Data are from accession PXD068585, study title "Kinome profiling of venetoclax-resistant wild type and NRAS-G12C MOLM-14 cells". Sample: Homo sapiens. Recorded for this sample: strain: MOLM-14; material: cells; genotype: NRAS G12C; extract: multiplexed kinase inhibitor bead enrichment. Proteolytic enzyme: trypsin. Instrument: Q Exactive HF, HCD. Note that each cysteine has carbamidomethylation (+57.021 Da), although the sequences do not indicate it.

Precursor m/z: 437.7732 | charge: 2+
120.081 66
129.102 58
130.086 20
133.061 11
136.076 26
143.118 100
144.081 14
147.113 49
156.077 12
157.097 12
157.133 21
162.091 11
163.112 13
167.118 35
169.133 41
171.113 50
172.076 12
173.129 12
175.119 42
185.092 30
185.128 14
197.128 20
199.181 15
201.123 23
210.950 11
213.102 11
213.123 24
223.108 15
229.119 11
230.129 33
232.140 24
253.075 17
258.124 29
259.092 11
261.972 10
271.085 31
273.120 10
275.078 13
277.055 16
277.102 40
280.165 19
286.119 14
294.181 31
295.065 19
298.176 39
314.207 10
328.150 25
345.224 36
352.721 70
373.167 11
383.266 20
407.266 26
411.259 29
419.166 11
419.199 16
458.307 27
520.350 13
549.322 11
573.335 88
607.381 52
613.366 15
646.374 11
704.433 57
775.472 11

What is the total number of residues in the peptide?
The peptide has 8 residues.

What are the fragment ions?
147.113 [y1+], 294.181 [y2+], 407.266 [y3+], 520.350 [y4+], 607.381 [y5+], 704.433 [y6+], 352.721 [y6++], 775.472 [y7+], 171.113 [b2+], 129.102 [y1-H2O+], 130.086 [y1-NH3+], 143.118 [a2+], 280.165 [internal-PSI-H2O], 298.176 [internal-PSI], 314.207 [internal-SIL], 411.259 [internal-PSIL], 120.081 [imm F]

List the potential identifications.
VAPSILFK
Posterior probability: 99%

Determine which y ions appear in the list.
y1, y2, y3, y4, y5, y6 and y7.

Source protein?
Ribosomal protein S6 kinase alpha-5 (RPS6KA5, O75582), residues 378 to 385.